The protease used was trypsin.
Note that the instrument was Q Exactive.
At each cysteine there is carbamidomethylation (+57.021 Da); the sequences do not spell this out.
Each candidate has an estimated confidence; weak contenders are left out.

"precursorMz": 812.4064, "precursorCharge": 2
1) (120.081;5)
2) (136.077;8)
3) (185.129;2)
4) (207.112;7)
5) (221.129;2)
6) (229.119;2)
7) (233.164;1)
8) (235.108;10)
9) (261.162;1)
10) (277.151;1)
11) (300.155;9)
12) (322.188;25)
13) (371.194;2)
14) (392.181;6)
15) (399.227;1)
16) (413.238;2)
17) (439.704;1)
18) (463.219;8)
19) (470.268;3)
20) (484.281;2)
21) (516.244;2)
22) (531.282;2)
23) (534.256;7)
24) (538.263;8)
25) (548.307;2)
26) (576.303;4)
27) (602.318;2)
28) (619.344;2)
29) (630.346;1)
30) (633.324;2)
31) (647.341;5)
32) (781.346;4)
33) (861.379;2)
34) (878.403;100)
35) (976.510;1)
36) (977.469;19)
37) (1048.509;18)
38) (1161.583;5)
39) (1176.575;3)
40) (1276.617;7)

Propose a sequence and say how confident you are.
- AYLDLAVPGADTDFR: secure, 99%

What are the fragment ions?
120.081 -> F immonium, 136.077 -> Y immonium, 185.129 -> int. LA, 207.112 -> a_2, 229.119 -> int. LD, 235.108 -> b_2, 300.155 -> int. DLA, 322.188 -> y_2, 392.181 -> int. YLD, 399.227 -> int. DLAV, 413.238 -> int. LDLA, 439.704 -> y_8^2, 463.219 -> b_4, 516.244 -> y_10-17^2, 538.263 -> y_4, 548.307 -> a_5, 576.303 -> b_5, 619.344 -> a_6, 647.341 -> b_6, 781.346 -> y_7, 861.379 -> y_8-17, 878.403 -> y_8, 977.469 -> y_9, 1048.509 -> y_10, 1161.583 -> y_11, 1276.617 -> y_12

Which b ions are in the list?
b2, b4, b5 and b6.

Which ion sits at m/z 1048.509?
Peak m/z 1048.509 -> y_10: the last 10 residues (AVPGADTDFR), charge 1+.

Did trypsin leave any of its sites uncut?
None.

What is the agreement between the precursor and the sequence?
That is an error of +2.6 ppm, since the calculated m/z is 812.4043.